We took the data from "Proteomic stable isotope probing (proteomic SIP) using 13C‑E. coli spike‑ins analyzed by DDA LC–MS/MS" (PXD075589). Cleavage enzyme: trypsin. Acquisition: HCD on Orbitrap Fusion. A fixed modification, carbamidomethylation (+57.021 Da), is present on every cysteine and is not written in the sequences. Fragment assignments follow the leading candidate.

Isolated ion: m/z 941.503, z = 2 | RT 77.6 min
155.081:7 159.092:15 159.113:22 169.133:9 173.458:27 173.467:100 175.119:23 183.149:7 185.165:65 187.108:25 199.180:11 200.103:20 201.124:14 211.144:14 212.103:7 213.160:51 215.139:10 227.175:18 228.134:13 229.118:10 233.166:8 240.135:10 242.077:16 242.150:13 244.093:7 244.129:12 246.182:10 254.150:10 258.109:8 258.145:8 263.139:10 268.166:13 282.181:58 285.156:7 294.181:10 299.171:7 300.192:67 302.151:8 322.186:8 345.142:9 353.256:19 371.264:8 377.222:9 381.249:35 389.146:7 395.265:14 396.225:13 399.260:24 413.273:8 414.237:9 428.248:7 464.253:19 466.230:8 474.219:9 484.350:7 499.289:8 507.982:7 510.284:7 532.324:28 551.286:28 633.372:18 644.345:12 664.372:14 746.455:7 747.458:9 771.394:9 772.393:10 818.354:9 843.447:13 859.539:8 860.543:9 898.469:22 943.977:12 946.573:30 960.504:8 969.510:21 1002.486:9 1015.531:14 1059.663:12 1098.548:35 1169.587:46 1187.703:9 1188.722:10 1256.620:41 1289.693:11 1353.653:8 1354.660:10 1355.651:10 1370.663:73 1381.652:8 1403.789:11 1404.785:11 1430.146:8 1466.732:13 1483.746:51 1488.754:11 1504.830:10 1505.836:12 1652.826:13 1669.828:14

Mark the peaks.
159.113: int. VS-CO; 185.165: a2+; 187.108: int. VS; 201.124: int. LS; 213.160: b2+; 228.134: int. LN; 246.182: y2+; 282.181: b3-H2O+; 300.192: b3+; 371.264: a4+; 377.222: y3+; 381.249: b4-H2O+; 399.260: b4+; 414.237: int. SVLN; 464.253: y4+; 551.286: y5+; 664.372: y6+; 898.469: y8+; 969.510: y9+; 1098.548: y10+; 1169.587: y11+; 1256.620: y12+; 1370.663: y13+; 1466.732: y14-NH3+; 1483.746: y14+; 1488.754: b15-NH3+; 1652.826: y16-NH3+

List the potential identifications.
LVSVLNSAEASFLSSMVK (almost certain)

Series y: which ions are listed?
y2, y3, y4, y5, y6, y8, y9, y10, y11, y12, y13 and y14.